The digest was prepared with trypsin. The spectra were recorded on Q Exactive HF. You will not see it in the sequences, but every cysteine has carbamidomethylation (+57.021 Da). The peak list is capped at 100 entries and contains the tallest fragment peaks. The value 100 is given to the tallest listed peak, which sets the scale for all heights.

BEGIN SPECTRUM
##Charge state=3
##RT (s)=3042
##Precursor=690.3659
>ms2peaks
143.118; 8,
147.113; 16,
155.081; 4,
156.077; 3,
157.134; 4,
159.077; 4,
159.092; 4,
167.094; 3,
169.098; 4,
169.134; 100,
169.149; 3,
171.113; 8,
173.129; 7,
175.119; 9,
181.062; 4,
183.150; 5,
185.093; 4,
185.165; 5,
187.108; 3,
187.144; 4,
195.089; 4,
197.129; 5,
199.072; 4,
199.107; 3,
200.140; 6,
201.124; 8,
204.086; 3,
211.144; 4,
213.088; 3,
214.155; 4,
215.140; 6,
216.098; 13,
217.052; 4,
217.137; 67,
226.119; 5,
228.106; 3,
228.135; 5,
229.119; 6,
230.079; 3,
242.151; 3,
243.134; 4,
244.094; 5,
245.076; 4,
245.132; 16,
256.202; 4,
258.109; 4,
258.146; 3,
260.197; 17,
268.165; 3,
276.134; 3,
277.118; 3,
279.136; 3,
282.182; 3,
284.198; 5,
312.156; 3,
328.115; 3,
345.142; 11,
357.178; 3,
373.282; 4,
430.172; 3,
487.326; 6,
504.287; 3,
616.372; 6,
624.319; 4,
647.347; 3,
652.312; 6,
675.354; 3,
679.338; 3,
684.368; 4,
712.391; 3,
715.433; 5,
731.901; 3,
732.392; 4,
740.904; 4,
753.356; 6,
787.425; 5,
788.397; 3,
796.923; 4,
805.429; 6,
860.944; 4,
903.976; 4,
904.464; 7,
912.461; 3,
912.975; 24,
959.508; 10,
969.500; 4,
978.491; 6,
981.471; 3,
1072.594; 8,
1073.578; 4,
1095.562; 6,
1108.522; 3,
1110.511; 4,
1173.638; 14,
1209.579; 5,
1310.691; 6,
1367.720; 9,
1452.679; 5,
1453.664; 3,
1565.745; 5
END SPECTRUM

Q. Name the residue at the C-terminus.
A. K, that is, lysine.

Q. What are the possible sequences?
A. LMSQELGHTIDEVENLIK (0.99)

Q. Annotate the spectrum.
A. [(147.113, "y1"), (187.144, "y3^2"), (217.137, "a2"), (245.132, "b2"), (260.197, "y2"), (345.142, "internal SQE"), (357.178, "internal ENL"), (373.282, "y3"), (487.326, "y4"), (616.372, "y5"), (647.347, "y11-NH3^2"), (675.354, "y12-H2O^2"), (684.368, "y12^2"), (715.433, "y6"), (731.901, "y13-H2O^2"), (732.392, "y13-NH3^2"), (740.904, "y13^2"), (796.923, "y14-NH3^2"), (805.429, "y14^2"), (860.944, "y15-NH3^2"), (903.976, "y16-H2O^2"), (904.464, "y16-NH3^2"), (912.975, "y16^2"), (959.508, "y8"), (969.500, "y17-H2O^2"), (978.491, "y17^2"), (1072.594, "y9"), (1173.638, "y10"), (1310.691, "y11"), (1367.720, "y12")]